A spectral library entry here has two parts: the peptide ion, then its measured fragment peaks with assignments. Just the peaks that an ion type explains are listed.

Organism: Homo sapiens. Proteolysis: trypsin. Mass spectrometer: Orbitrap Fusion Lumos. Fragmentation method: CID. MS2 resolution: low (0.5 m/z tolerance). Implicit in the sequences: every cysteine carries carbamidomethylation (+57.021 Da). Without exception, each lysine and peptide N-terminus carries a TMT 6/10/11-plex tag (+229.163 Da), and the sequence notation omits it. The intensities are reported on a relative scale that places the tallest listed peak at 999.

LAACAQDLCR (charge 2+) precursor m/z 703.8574
959.64; I=999 [b7]
695.06; I=605 [prec-H2O(2+)]
1064.67; I=589 [y9]
448.18; I=569 [y3]
343.26; I=231 [b1]
993.35; I=215 [y8]
1072.68; I=180 [b8]
414.28; I=178 [b2]
645.36; I=138 [b4]
922.36; I=135 [y7]
844.39; I=126 [b6]
485.35; I=125 [b3]
315.15; I=124 [a1]
716.37; I=86 [b5]
762.37; I=71 [y6]
449.13; I=67 [y3 13C]
1232.62; I=65 [b9]
318.15; I=63 [y2-NH3]
563.26; I=58 [y4]
674.27; I=53 [y5-NH3]
646.30; I=53 [b4 13C]
994.40; I=40 [y8 13C]
386.33; I=36 [a2]
335.16; I=35 [y2]
P(correct): 99%

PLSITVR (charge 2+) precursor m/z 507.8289
741.54; I=999 [b5]
498.90; I=610 [prec-H2O(2+)]
840.61; I=523 [b6]
822.54; I=476 [b6-H2O]
640.38; I=452 [b4]
175.08; I=423 [y1]
723.47; I=360 [b5-H2O]
527.33; I=336 [b3]
575.27; I=245 [y5]
440.33; I=224 [b2]
688.41; I=170 [y6]
622.37; I=152 [b4-H2O]
257.15; I=134 [y2-NH3]
488.26; I=118 [y4]
358.21; I=98 [y3-NH3]
158.07; I=77 [y1-NH3]
274.21; I=60 [y2]
375.22; I=58 [y3]
641.41; I=55 [b4 13C]
288.17; I=44 [y5(2+)]
576.22; I=35 [y5 13C]
823.70; I=31 [b6-H2O 13C]
724.61; I=28 [b5-H2O 13C]
376.21; I=21 [y3 13C]
441.23; I=18 [b2 13C]
528.37; I=18 [b3 13C]
689.37; I=14 [y6 13C]
P(correct): 99%

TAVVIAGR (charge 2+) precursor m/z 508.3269
600.34; I=999 [b4]
499.35; I=902 [prec-H2O(2+)]
713.41; I=730 [b5]
685.39; I=578 [y7]
784.57; I=506 [b6]
501.25; I=380 [b3]
614.50; I=318 [y6]
841.54; I=299 [b7]
402.26; I=238 [b2]
331.23; I=225 [b1]
286.19; I=197 [y3-NH3]
175.16; I=194 [y1]
515.35; I=175 [y5]
303.18; I=172 [y3 or a1]
416.26; I=131 [y4]
158.04; I=131 [y1-NH3]
215.08; I=117 [y2-NH3]
686.36; I=76 [y7 13C]
601.42; I=76 [b4 13C]
502.35; I=65 [b3 13C]
842.60; I=42 [b7 13C]
384.31; I=33 [b2-H2O]
232.13; I=29 [y2]
P(correct): 99%